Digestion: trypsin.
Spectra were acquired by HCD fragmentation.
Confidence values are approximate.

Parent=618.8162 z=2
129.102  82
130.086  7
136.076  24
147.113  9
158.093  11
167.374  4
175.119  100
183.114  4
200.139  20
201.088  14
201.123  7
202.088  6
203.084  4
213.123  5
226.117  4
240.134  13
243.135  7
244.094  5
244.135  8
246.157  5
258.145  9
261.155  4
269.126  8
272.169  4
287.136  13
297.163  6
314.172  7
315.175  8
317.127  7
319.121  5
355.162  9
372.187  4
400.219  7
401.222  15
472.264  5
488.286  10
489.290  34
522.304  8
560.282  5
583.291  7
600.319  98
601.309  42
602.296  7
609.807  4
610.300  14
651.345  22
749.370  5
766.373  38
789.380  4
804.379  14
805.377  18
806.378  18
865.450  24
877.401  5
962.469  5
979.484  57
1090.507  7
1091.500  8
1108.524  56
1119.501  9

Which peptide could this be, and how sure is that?
KENVDEYLAR
Match confidence: 0.99
Close rivals: none close

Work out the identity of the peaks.
Y immonium = 136.076, y(1)-17 = 158.093, y(1) = 175.119, b(2)-18 = 240.134, internal EN = 244.094, y(2) = 246.157, b(2) = 258.145, b(3)-17 = 355.162, b(3) = 372.187, y(4) = 522.304, precursor-18^2 = 609.807, precursor-17^2 = 610.300, y(5) = 651.345, y(6) = 766.373, y(8) = 979.484, y(9)-18 = 1090.507, y(9)-17 = 1091.500, y(9) = 1108.524

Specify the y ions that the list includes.
y1, y2, y4, y5, y6, y8 and y9.

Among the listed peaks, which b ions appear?
b2 and b3.